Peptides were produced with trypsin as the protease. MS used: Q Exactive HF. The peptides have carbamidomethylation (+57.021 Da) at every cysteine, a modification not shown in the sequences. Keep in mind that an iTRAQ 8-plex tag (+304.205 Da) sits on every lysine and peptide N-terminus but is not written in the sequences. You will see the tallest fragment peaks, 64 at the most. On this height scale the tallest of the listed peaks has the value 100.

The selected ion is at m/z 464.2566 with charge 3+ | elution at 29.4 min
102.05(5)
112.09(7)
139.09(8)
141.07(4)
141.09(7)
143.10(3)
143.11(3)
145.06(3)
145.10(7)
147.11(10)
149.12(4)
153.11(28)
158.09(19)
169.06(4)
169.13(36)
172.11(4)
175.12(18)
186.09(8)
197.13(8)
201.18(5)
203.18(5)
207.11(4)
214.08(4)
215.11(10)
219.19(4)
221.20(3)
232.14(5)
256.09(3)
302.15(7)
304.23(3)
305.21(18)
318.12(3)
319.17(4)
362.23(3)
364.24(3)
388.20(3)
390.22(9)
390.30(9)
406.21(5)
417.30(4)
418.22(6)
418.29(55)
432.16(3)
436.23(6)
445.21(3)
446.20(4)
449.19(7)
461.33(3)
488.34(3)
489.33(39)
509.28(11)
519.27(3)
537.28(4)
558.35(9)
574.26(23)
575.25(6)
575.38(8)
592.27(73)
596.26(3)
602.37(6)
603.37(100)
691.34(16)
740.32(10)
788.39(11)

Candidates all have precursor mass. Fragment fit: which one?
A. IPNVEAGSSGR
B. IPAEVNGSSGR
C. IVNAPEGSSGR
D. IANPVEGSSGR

It is D, IANPVEGSSGR. Ion matches (b and y): 5 for A, 5 for B, 6 for C and 10 for D.

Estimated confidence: firm
Fragment matches:
175.12,y1+
232.14,y2+
319.17,y3+
406.21,y4+
592.27,y6+
691.34,y7+
788.39,y8+
418.29,b1+
489.33,b2+
603.37,b3+
158.09,y1-NH3+
215.11,y2-NH3+
302.15,y3-NH3+
388.20,y4-H2O+
446.20,y5-NH3+
574.26,y6-H2O+
390.30,a1+
461.33,a2+
575.38,a3+
145.06,int. GS
169.13,int. PV-CO
186.09,int. AN
197.13,int. PV
102.05,imm. E
112.09,imm. R-NH3